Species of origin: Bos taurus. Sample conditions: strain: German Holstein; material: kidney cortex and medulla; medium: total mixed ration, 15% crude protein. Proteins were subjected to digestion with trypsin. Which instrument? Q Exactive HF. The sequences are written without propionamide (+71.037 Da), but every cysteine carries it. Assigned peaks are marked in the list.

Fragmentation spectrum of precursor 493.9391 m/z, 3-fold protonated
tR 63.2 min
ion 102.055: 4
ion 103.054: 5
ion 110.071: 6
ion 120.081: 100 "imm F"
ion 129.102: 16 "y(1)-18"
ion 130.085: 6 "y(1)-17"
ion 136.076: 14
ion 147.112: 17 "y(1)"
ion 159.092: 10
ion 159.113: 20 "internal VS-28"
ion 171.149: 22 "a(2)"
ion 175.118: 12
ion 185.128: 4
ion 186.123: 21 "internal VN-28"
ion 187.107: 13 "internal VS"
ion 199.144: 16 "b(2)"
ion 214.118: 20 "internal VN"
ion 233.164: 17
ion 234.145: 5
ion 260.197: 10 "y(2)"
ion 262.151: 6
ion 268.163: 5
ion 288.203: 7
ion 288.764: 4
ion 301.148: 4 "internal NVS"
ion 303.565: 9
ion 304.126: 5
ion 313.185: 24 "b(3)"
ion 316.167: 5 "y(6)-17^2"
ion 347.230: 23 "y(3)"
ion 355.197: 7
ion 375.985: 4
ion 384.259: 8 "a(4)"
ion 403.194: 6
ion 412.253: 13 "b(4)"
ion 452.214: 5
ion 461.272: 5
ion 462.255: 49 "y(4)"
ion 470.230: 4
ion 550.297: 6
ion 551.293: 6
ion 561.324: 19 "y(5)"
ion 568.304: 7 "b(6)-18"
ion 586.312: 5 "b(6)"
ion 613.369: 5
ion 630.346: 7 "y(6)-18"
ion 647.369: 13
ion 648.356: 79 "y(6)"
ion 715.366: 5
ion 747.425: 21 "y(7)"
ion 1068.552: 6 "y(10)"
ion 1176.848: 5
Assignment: VVNVSSFVSVN(+0.98)SLK [high, 98%]
Mods: deamidation on N11 | Molecular formula: C66H110N16O22 | Precursor error: -1.7 ppm | Backbone bonds with an ion: 11 of 13 | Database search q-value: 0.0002 | Observed mass: 1478.795 Da